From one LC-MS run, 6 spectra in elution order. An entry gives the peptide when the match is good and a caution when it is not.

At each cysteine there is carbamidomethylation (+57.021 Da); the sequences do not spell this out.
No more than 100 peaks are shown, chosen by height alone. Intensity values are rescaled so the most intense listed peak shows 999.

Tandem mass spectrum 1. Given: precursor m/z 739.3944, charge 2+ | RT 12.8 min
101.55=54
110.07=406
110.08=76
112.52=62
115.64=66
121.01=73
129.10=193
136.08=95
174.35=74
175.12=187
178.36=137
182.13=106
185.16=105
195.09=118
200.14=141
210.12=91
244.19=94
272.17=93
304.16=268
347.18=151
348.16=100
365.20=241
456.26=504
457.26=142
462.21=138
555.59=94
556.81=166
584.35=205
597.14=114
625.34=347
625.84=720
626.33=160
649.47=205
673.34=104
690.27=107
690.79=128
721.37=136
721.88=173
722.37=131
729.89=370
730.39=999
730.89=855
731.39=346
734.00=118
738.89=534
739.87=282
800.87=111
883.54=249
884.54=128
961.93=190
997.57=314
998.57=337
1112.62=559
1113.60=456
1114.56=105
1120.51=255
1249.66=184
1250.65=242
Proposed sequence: QVHDN(deam)SVLKPSPR
Chance of being right: 0.65
Runners-up: QVHDNSVLKPSPR via the M+1 peak [0.30]
Fragment assignments, assuming the first: 730.39 [precursor-H2O++]; 730.89 [precursor-H2O++ isotope]; 625.84 [y11++]; 456.26 [y4]; 1113.60 [y10]; 110.07 [imm H]; 731.39 [precursor-H2O++ 2nd isotope]; 998.57 [y9]; 883.54 [y8]; 1250.65 [y11]; 365.20 [b3]; 584.35 [y5]; 175.12 [y1]; 347.18 [b3-H2O]; 457.26 [y4 isotope]; 200.14 [a2]; 462.21 [b4-H2O]; 884.54 [y8 isotope]; 348.16 [b3-NH3]; 272.17 [y2]; 210.12 [b2-H2O]

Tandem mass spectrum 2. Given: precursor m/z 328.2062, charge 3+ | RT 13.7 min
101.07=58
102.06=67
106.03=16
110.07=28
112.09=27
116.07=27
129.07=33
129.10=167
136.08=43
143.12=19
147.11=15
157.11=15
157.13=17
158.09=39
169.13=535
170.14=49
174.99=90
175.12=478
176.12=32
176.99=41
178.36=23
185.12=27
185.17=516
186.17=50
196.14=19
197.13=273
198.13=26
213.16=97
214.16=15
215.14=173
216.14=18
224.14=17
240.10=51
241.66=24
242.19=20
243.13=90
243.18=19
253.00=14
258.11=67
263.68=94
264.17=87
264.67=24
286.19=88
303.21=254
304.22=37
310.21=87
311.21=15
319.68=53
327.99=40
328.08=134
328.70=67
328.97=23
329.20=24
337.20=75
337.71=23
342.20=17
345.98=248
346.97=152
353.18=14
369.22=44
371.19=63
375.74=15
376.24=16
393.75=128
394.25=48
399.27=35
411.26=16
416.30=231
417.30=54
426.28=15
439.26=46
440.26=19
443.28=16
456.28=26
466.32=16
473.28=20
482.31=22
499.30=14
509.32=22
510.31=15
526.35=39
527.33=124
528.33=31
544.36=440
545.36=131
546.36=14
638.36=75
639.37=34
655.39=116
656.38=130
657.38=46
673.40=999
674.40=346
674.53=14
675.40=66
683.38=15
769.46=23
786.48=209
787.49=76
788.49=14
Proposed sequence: PVIEQIKR
Chance of being right: 0.99
Modifications: none
Calculated monoisotopic mass: 981.5971 Da
Precursor mass error: -0.3 ppm
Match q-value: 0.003
Order taken from the database: none
Fragment assignments: 673.40 [y5]; 169.13 [a2]; 185.17 [int. VI-CO]; 175.12 [y1]; 544.36 [y4]; 674.40 [y5 isotope]; 197.13 [b2]; 303.21 [y2]; 416.30 [y3]; 786.48 [y6]; 215.14 [int. IE-CO]; 545.36 [y4 isotope]; 393.75 [y6++]; 527.33 [y4-NH3]; 655.39 [y5-H2O]; 213.16 [int. VI]; 243.13 [int. IE]; 286.19 [y2-NH3]; 264.17 [y4-NH3++]; 310.21 [b3]; 787.49 [y6 isotope]; 337.20 [y5++]; 102.06 [imm E]; 258.11 [int. EQ]; 675.40 [y5 2nd isotope]; 371.19 [int. IEQ]; 101.07 [imm Q]; 417.30 [y3 isotope]; 240.10 [int. EQ-H2O]; 186.17 [int. VI-CO isotope]; 170.14 [a2 isotope]; 394.25 [y6++ isotope]; 439.26 [b4]; 158.09 [y1-NH3]; 526.35 [y4-H2O]; 304.22 [y2 isotope]; 399.27 [y3-NH3]; 176.12 [y1 isotope]; 528.33 [y4-NH3 isotope]; 112.09 [imm R-NH3]; 198.13 [b2 isotope]; 264.67 [y4-NH3++ isotope]; 769.46 [y6-NH3]; 337.71 [y5++ isotope]; 242.19 [int. IK]; 440.26 [b4 isotope]; 216.14 [int. IE-CO isotope]; 342.20 [int. VIE]; 411.26 [a4]; 443.28 [y7++]; 157.11 [y1-H2O]; 311.21 [b3 isotope]; 788.49 [y6 2nd isotope]; 546.36 [y4 2nd isotope]; 353.18 [int. IEQ-H2O]

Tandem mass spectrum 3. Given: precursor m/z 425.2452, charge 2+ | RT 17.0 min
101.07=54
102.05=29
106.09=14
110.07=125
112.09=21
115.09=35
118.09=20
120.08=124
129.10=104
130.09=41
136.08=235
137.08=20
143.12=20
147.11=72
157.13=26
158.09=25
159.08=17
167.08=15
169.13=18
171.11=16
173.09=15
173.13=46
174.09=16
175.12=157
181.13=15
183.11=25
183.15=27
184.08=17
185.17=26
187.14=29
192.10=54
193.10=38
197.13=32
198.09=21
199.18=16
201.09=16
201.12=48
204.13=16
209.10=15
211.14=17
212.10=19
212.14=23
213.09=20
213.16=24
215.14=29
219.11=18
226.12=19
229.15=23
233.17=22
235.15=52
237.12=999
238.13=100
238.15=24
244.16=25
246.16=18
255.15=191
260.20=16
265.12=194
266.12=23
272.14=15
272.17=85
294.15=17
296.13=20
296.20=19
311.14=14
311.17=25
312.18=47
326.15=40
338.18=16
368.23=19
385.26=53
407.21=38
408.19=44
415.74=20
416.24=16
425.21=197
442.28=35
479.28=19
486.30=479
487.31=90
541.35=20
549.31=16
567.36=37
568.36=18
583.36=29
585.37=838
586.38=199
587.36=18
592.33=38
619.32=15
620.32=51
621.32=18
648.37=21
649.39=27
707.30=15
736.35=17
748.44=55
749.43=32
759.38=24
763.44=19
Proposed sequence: TYVTLPR
Chance of being right: 0.99
Modifications: none
Calculated monoisotopic mass: 848.4756 Da
Precursor mass error: +0.3 ppm
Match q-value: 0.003
Order taken from the database: none
Fragment assignments: 237.12 [a2]; 585.37 [y5]; 486.30 [y4]; 136.08 [imm Y]; 586.38 [y5 isotope]; 265.12 [b2]; 255.15 [y2-NH3]; 175.12 [y1]; 238.13 [a2 isotope]; 487.31 [y4 isotope]; 272.17 [y2]; 748.44 [y6]; 385.26 [y3]; 235.15 [y4-NH3++]; 201.12 [int. VT]; 173.13 [int. VT-CO]; 567.36 [y5-H2O]; 197.13 [int. TL-H2O]; 215.14 [int. TL]; 187.14 [int. TL-CO]; 183.15 [int. LP-CO]; 183.11 [int. VT-H2O]; 158.09 [y1-NH3]; 266.12 [b2 isotope]; 112.09 [imm R-NH3]; 137.08 [imm Y isotope]; 368.23 [y3-NH3]; 568.36 [y5-H2O isotope]; 211.14 [int. LP]

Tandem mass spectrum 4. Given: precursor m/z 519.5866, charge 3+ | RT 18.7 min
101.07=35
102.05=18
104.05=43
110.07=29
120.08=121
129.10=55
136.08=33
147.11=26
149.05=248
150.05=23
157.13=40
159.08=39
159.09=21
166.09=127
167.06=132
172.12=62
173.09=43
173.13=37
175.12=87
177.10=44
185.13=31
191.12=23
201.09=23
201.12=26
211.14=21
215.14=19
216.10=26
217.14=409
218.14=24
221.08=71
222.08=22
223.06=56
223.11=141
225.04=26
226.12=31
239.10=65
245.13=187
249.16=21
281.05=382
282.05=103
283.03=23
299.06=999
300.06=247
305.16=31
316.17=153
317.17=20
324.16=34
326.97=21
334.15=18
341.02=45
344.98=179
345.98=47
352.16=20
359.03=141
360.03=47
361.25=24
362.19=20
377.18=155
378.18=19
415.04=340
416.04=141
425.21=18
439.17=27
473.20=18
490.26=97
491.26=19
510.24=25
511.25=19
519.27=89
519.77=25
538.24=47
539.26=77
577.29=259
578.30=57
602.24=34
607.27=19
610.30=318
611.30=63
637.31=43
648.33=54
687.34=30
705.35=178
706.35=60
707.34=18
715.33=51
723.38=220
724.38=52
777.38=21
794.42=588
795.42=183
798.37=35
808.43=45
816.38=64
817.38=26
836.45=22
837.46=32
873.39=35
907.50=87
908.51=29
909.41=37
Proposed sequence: VN(deam)HWVSQGASLSDR
Chance of being right: 0.95
Modifications: deamidation on N2
Calculated monoisotopic mass: 1555.7379 Da
Precursor mass error: +0.0 ppm
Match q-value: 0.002
Order taken from the database: V1-H3, S6-Q7, S12-D13
Fragment assignments: 577.29 [y5]; 705.35 [y7]; 377.18 [y3]; 490.26 [y4]; 175.12 [y1]; 816.38 [y8-NH3]; 578.30 [y5 isotope]; 648.33 [y6]; 538.24 [b4]; 637.31 [b5]; 101.07 [imm Q]; 687.34 [y7-H2O]; 110.07 [imm H]; 817.38 [y8-NH3 isotope]; 510.24 [a4]; 159.09 [imm W]; 352.16 [b3]; 378.18 [y3 isotope]; 491.26 [y4 isotope]; 334.15 [b3-H2O]

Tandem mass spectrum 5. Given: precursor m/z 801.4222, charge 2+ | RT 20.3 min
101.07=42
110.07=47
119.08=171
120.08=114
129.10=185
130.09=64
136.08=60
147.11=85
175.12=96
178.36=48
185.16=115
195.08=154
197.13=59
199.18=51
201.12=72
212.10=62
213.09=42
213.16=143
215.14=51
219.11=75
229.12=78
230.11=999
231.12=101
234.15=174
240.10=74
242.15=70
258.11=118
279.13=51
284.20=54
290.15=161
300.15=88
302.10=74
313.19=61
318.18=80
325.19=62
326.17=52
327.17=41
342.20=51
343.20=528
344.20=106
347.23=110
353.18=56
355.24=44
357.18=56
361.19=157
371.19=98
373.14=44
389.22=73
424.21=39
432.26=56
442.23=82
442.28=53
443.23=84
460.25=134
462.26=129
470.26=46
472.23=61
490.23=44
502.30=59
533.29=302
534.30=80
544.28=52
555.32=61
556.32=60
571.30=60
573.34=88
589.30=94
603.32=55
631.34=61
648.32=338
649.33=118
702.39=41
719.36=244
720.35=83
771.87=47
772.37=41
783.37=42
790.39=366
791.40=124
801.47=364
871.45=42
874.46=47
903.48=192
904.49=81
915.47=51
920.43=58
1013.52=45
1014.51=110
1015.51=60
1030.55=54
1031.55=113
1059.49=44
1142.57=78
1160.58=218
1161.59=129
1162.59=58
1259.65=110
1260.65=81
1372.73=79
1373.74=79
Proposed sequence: TQLVEQIAAN(deam)ADISK
Chance of being right: 0.99
Modifications: deamidation on N10
Calculated monoisotopic mass: 1600.8308 Da
Precursor mass error: -0.6 ppm
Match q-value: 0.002
Order taken from the database: T1-Q2, E5-Q6
Fragment assignments: 230.11 [b2]; 343.20 [b3]; 790.39 [y8]; 648.32 [y6]; 533.29 [y5]; 719.36 [y7]; 1160.58 [y11]; 903.48 [y9]; 129.10 [y1-H2O]; 234.15 [y2]; 213.16 [int. LV]; 1161.59 [y11 isotope]; 462.26 [y4]; 791.40 [y8 isotope]; 258.11 [int. EQ]; 649.33 [y6 isotope]; 185.16 [int. LV-CO]; 1014.51 [y10-NH3]; 1259.65 [y12]; 347.23 [y3]; 344.20 [b3 isotope]; 231.12 [b2 isotope]; 371.19 [int. EQI]; 300.15 [int. ADI]; 147.11 [y1]; 443.23 [y9-H2O++]; 442.23 [int. EQIA]; 1260.65 [y12 isotope]; 904.49 [y9 isotope]; 534.30 [y5 isotope]; 1372.73 [y13]; 1373.74 [y13 isotope]; 229.12 [int. VE]; 1142.57 [y11-H2O]; 302.10 [int. N(deam)AD]; 240.10 [int. EQ-H2O]; 201.12 [int. IS]; 242.15 [int. QL]; 130.09 [y1-NH3]; 212.10 [b2-H2O]; 325.19 [b3-H2O]; 313.19 [int. QIA]; 1015.51 [y10-NH3 isotope]; 1162.59 [y11 2nd isotope]; 353.18 [int. EQI-H2O]; 357.18 [int. VEQ]; 326.17 [b3-NH3]; 342.20 [int. LVE]; 470.26 [int. QLVE]; 1013.52 [y10-H2O]; 373.14 [int. AN(deam)AD]; 101.07 [imm Q]; 213.09 [b2-NH3]

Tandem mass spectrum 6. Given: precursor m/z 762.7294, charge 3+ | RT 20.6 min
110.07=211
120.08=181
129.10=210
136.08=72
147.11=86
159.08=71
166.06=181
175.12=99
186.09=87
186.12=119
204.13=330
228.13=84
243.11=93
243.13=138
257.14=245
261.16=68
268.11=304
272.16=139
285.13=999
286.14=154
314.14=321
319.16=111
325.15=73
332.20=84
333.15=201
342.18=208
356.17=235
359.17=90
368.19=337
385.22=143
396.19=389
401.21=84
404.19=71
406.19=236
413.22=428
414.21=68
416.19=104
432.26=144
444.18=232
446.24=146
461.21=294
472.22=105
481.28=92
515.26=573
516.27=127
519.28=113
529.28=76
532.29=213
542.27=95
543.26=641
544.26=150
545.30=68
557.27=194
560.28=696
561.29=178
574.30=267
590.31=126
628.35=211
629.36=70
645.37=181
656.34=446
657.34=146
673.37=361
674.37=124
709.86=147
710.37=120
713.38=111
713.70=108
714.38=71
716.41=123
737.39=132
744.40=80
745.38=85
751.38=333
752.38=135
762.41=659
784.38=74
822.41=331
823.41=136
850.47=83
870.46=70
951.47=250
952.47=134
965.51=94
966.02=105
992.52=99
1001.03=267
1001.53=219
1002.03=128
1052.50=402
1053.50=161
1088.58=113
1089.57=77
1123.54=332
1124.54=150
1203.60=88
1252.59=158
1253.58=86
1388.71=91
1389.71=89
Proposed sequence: FHAGTNVGIGKDHTLFALSDGK via the M+1 peak
Chance of being right: 0.99
Modifications: none
Calculated monoisotopic mass: 2284.1600 Da
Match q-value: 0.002
Order taken from the database: G4-G8, G10-K11, H13-T14
Fragment assignments: 285.13 [b2]; 204.13 [y2]; 1001.03 [y20++]; 257.14 [a2]; 406.19 [y4]; 356.17 [b3]; 1001.53 [y20++ isotope]; 110.07 [imm H]; 129.10 [y1-H2O]; 120.08 [imm F]; 286.14 [b2 isotope]; 272.16 [int. ALS]; 737.39 [y7]; 1002.03 [y20++ 2nd isotope]; 590.31 [y6]; 186.12 [y2-H2O]; 1088.58 [y10]; 519.28 [y5]; 319.16 [y3]; 713.38 [y21+++]; 966.02 [y19++ isotope]; 992.52 [y20-NH3++]; 965.51 [y19++]; 1388.71 [y13]; 1389.71 [y13 isotope]; 1203.60 [y11]; 147.11 [y1]; 332.20 [int. LFA]; 228.13 [int. GIG]; 850.47 [y8]; 1089.57 [y10 isotope]; 784.38 [b8]

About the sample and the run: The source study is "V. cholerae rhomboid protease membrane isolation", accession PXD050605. Taxon: Vibrio cholerae O1 biovar El Tor str. N16961. Cells lysed by French Press, membranes pelleted by ultracentrifugation, SDS-PAGE gel cut into 10 bands, in-gel trypsin digestion, nanoLC-MS/MS on Orbitrap Fusion Lumos, data-dependent acquisition. The sample: strain: N16961; material: membrane fraction; fraction: gel band 10. The sample was digested using trypsin. The instrument used was Orbitrap Fusion Lumos.